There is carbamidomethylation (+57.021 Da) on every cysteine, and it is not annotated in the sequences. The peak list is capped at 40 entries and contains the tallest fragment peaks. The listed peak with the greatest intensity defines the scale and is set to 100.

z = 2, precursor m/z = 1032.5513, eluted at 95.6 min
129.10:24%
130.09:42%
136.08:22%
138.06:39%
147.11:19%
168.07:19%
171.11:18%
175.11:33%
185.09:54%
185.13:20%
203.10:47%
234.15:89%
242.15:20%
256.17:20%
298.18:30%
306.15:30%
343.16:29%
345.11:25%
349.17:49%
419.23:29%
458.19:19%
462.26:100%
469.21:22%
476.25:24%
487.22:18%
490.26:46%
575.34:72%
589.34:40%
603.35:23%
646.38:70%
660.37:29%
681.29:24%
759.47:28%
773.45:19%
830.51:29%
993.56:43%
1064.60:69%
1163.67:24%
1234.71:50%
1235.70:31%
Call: TTLGGDDGIAVAYALAILDSK - firm, 99%
Mods: none
Monoisotopic mass: 2063.0787 Da
Precursor error: +4.6 ppm
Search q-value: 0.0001
Peak assignments:
m/z 129.10: y1-H2O
m/z 130.09: y1-NH3
m/z 136.08: imm. Y
m/z 147.11: y1
m/z 171.11: int LG
m/z 175.11: a2
m/z 185.09: b2-H2O
m/z 185.13: int IA
m/z 203.10: b2
m/z 234.15: y2
m/z 242.15: int GIA
m/z 256.17: int ALA
m/z 298.18: b3-H2O
m/z 306.15: int AYA
m/z 343.16: int LGGD
m/z 345.11: int GGDD
m/z 349.17: y3
m/z 419.23: int AYAL
m/z 462.26: y4
m/z 575.34: y5
m/z 646.38: y6
m/z 759.47: y7
m/z 830.51: y8
m/z 993.56: y9
m/z 1064.60: y10
m/z 1163.67: y11
m/z 1234.71: y12

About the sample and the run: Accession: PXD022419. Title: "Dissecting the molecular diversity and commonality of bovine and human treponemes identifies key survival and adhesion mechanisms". Proteolysis was carried out with trypsin. Data acquired on Q Exactive.